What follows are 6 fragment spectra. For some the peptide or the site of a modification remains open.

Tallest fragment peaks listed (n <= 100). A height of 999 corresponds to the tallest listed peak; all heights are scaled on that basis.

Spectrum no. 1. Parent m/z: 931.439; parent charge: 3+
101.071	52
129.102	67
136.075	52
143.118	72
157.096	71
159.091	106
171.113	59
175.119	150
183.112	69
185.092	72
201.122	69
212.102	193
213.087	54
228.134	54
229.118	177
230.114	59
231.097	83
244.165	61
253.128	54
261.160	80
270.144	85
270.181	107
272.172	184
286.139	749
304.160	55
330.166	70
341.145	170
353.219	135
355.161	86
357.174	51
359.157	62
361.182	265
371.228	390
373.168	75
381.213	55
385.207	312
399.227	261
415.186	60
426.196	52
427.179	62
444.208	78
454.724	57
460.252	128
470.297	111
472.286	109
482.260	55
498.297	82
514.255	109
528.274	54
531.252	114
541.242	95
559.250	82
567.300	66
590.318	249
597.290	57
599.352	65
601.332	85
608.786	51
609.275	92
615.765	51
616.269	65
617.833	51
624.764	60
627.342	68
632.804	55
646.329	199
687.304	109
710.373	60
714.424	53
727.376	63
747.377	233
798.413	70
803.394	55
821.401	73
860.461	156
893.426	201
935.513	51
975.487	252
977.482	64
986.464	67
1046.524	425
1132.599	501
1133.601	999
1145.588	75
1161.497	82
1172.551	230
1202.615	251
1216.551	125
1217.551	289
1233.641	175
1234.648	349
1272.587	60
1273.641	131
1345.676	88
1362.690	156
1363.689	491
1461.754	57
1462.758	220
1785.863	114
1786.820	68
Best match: AAPNEGFC(cam)SAGVQTEAGVADLTWVGER
Confidence: 99%
PTMs: carbamidomethylation on C8 | Explained intensity: 20% | Bond coverage: 14 of 26 | Protein match: Methylosome protein WDR77 (WDR77, Q9BQA1) | Specificity: one end was not made by the enzyme
Annotation:
imm(Q)	101.071
imm(W)	159.091
y(1)	175.119
y(2)	304.160
y(3)	361.182
y(4)	460.252
y(5)	646.329
b(7)	687.304
y(6)	747.377
y(7)	860.461
y(8)	975.487
y(9)	1046.524
y(10)	1145.588
b(12)	1161.497
y(11)	1202.615
y(12)	1273.641

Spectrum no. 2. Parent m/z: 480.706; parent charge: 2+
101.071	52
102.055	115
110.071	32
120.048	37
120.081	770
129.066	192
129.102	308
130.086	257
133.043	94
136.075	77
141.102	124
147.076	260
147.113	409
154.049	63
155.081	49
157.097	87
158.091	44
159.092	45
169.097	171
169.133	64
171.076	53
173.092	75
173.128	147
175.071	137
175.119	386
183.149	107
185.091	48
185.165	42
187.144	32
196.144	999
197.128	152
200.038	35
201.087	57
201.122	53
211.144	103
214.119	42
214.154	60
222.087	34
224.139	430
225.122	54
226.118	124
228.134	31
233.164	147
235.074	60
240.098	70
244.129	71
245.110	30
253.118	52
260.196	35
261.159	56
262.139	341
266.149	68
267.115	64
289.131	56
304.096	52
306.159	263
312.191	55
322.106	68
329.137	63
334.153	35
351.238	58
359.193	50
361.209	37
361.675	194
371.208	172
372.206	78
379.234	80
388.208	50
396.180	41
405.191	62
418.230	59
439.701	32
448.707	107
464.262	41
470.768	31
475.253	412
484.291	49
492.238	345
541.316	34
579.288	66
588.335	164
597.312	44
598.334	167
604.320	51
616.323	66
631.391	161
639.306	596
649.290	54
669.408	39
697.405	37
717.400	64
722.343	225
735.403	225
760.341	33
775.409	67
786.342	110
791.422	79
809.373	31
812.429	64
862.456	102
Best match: SSM(ox)FWMR
Confidence: 99%
PTMs: oxidation on M3 | Explained intensity: 28% | Bond coverage: 5 of 6 | Protein match: Protein arginine N-methyltransferase 5 (PRMT5, O14744) | Specificity: one end was not made by the enzyme
Annotation:
imm(F)	120.081
a(2)	147.076
y(1)-NH3	158.091
imm(W)	159.092
b(2)	175.071
y(1)	175.119
y(2)-NH3	289.131
b(3)-H2O	304.096
y(2)	306.159
b(3)	322.106
prec-CH4SO++	448.707
y(3)	492.238
y(4)	639.306
y(5)-CH4SO	722.343
y(5)	786.342
y(6)-CH4SO	809.373

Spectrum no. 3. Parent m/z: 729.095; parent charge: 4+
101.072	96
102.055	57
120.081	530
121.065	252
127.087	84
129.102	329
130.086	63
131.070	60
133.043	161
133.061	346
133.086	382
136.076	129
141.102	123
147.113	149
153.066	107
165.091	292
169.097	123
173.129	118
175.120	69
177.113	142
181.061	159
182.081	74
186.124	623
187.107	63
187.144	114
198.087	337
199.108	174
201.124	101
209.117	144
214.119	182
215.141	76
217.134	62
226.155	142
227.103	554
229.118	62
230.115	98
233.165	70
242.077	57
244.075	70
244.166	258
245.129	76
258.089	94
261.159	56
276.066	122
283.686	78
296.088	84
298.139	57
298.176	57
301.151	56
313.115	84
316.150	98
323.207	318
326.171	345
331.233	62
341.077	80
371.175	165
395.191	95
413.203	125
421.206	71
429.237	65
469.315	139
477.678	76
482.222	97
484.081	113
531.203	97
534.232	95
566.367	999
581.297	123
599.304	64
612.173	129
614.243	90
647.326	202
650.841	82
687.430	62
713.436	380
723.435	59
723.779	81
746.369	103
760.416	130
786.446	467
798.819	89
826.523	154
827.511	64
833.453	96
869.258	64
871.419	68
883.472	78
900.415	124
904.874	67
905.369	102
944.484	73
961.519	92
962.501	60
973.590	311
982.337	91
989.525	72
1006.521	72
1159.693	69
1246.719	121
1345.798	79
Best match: DC(cam)GC(triox)KPC(cam)IC(cam)TVPEVSSVFIFPPKPK
Confidence: 85%
Lower-ranked matches: anything else (15%)
PTMs: carbamidomethylation on C2, trioxidation on C4, carbamidomethylation on C7 and carbamidomethylation on C9 | Explained intensity: 43% | Bond coverage: 16 of 24
Annotation:
imm(E)	102.055
imm(F)	120.081
y(1)-H2O	129.102
y(1)-NH3	130.086
imm(C(cam))	133.043
y(1)	147.113
y(2)-H2O	226.155
y(2)	244.166
b(2)	276.066
y(5)++	283.686
internal EVS-H2O	298.139
internal TVP	298.176
internal EVS	316.150
internal PPK	323.207
internal VPE	326.171
internal PC(cam)I	371.175
internal PEVS	413.203
internal SSVF	421.206
y(4)	469.315
b(4)	484.081
internal PC(cam)IC(cam)	531.203
y(5)	566.367
internal PEVSSV	599.304
b(5)	612.173
y(6)	713.436
y(14)++	786.446
y(7)	826.523
b(7)	869.258
y(8)	973.590
b(8)	982.337
y(10)	1159.693
y(11)	1246.719
y(12)	1345.798

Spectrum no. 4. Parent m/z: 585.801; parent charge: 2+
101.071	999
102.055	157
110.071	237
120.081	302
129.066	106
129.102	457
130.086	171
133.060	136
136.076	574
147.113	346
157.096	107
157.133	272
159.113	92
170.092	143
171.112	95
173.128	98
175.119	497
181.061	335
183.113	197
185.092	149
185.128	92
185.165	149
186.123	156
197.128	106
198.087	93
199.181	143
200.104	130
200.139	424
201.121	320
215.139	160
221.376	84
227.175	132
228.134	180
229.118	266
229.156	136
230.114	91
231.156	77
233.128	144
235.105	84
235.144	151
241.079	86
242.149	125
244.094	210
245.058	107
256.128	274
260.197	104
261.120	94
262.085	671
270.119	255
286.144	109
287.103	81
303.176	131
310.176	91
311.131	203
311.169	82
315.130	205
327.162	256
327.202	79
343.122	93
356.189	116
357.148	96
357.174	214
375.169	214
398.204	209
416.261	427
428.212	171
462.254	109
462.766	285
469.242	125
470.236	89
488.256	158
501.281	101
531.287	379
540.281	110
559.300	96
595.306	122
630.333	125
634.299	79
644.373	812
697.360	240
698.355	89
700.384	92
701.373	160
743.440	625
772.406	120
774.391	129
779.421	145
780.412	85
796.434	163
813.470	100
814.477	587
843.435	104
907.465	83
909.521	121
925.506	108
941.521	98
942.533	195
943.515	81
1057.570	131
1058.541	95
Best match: NM(ox)LVLNLSHN
Confidence: 85%
Lower-ranked matches: anything else (15%)
PTMs: oxidation on M2 | Explained intensity: 14% | Bond coverage: 7 of 9 | Protein match: Protein flightless-1 homolog (FLII, Q13045) | Specificity: one end was not made by the enzyme
Annotation:
imm(H)	110.071
y(1)	133.060
b(2)-CH4SO	198.087
b(2)-NH3	245.058
b(2)	262.085
y(2)	270.119
b(3)-CH4SO	311.169
y(3)	357.148
b(3)	375.169
y(4)	470.236
y(6)	697.360
b(6)	701.373
y(7)	796.434
y(8)	909.521

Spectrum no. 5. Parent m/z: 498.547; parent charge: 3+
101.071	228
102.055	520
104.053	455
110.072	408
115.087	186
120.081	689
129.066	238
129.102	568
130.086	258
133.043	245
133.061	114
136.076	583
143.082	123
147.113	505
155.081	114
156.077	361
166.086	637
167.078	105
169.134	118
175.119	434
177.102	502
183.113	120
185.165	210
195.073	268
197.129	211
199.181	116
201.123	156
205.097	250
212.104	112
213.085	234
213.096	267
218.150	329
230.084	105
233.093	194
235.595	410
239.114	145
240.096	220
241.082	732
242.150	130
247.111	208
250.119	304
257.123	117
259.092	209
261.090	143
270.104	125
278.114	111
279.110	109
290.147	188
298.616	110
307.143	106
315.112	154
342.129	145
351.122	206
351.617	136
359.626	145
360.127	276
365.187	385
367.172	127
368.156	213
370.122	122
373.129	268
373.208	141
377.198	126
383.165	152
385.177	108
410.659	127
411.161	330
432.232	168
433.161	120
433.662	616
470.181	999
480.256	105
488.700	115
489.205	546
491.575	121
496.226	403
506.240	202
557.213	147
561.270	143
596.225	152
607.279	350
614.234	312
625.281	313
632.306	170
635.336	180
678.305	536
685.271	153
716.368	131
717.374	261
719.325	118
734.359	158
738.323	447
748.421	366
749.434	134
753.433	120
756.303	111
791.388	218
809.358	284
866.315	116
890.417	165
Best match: TDGHPVMAAGSPC(cam)GH
Confidence: 99%
PTMs: carbamidomethylation on C13 | Explained intensity: 25% | Bond coverage: 10 of 14 | Protein match: WD repeat-containing protein 36 (WDR36, Q8NI36) | Specificity: one end was not made by the enzyme
Annotation:
imm(M)	104.053
imm(H)	110.072
imm(C(cam))	133.043
y(1)	156.077
y(2)	213.096
y(4)++	235.595
y(5)-H2O++	270.104
y(5)++	279.110
y(6)-H2O++	298.616
internal PC(cam)G	315.112
y(3)	373.129
a(4)	383.165
b(4)	411.161
y(4)	470.181
y(5)	557.213
y(6)-H2O	596.225
b(6)	607.279
y(6)	614.234
y(7)	685.271
b(7)	738.323
y(8)	756.303
b(8)	809.358

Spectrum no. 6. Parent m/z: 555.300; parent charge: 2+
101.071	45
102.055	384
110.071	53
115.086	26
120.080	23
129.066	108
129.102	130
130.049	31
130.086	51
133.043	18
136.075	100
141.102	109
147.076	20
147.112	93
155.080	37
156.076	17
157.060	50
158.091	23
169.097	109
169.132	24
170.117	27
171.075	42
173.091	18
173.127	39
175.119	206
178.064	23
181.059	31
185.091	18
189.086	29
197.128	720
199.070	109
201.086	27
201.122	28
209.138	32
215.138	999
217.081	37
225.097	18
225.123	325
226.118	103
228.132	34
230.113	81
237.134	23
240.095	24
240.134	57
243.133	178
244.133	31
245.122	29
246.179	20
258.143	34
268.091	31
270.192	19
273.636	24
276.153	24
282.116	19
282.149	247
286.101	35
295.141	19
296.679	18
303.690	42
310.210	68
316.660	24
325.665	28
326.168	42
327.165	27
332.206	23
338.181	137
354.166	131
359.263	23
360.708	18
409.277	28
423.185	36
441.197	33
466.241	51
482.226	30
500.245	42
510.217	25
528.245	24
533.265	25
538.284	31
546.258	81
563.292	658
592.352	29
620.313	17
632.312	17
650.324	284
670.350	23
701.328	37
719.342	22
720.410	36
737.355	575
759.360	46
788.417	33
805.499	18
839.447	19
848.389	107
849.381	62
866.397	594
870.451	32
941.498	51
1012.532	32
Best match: PAASLAVHTDK
Confidence: 65%
Lower-ranked matches: anything else (35%)
Annotation:
imm(H)	110.071
y(1)-H2O	129.102
y(1)-NH3	130.086
a(2)	141.102
y(1)	147.112
b(2)	169.097
b(3)	240.134
b(4)	327.165
y(4)	500.245
y(6)	670.350
y(9)	941.498
y(10)	1012.532

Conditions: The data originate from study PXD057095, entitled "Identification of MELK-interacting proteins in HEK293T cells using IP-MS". Species sampled: Homo sapiens. Sample conditions: strain: HEK293T; material: cell lysate; extract: anti-FLAG immunoprecipitate, 3×FLAG peptide eluate; time: 48 h after transfection. Protein cleavage by trypsin. MS2 spectra: HCD, acquired on Q Exactive HF.